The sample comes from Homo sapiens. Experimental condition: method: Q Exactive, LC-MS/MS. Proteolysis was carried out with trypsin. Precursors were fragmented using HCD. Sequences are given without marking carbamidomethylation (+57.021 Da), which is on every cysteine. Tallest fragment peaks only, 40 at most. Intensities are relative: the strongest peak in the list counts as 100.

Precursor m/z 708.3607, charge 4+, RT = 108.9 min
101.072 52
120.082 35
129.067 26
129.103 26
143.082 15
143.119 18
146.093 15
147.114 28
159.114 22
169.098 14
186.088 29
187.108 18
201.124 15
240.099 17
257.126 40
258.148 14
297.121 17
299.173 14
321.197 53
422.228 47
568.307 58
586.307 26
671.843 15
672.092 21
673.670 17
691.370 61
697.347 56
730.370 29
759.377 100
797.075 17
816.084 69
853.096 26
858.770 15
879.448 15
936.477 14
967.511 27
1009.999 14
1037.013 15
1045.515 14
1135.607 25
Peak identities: 321.197 y5^2, 422.228 y7^2, 586.307 y15^3, 1009.999 y17^2, 673.670 y17^3, 1045.515 y18^2, 697.347 y18^3, 730.370 y19^3, 759.377 y20^3, 797.075 y21^3, 816.084 y22^3, 858.770 y23^3, 129.067 b2, 257.126 b3, 1037.013 y18-NH3^2, 240.099 b3-NH3, 101.072 a2, 159.114 internal-SV-CO, 169.098 internal-SV-H2O, 186.088 internal-GQ, 187.108 internal-SV, 201.124 internal-LS, 258.148 internal-GLS, 299.173 internal-QGL, 120.082 F immonium
Rank 1: AGQQGLSVAFDLATHRGYDSDNPRVR (strong, 90%)
PTMs: none; Monoisotopic mass: 2829.3907 Da; Precursor mass error: +8.1 ppm; Intensity explained: 67%; Cleavages seen: 11 of 25; Source protein: Methylmalonyl-CoA mutase, mitochondrial (MMUT, P22033); Position in protein: 129-154; Measured neutral mass: 2829.414 Da; Residues the ladder does not order: A1-G2, F10-D11, L12-D19, S20-D21, N22-R26